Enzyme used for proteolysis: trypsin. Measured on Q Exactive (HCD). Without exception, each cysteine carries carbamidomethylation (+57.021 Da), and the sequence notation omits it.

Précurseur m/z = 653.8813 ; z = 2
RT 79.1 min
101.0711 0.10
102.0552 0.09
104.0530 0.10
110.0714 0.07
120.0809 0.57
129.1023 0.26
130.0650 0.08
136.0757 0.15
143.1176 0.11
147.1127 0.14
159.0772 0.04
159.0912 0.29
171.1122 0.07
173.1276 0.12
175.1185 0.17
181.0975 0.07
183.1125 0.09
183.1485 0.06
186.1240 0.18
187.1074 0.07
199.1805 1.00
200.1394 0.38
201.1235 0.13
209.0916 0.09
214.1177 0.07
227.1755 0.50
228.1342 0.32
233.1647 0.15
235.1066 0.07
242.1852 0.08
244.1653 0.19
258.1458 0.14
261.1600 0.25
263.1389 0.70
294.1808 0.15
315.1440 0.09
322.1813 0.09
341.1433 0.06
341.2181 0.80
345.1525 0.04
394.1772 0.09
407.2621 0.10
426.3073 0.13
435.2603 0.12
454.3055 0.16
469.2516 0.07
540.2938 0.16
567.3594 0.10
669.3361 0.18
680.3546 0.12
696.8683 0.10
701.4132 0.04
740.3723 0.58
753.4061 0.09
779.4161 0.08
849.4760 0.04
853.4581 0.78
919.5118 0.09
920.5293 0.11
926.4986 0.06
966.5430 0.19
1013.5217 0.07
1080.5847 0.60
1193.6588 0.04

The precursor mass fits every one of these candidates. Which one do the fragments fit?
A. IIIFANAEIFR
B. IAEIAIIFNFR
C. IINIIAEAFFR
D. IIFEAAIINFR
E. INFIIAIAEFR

Pick C, IINIIAEAFFR.

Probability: 0.99
Fragment assignments: 102.0552 [imm. E], 120.0809 [imm. F], 175.1185 [y1], 199.1805 [a2], 200.1394 [int. IN-CO], 227.1755 [b2], 228.1342 [int. IN], 341.2181 [b3], 426.3073 [a4], 454.3055 [b4], 469.2516 [y3], 540.2938 [y4], 669.3361 [y5], 740.3723 [y6], 853.4581 [y7], 966.5430 [y8], 1080.5847 [y9], 1193.6588 [y10]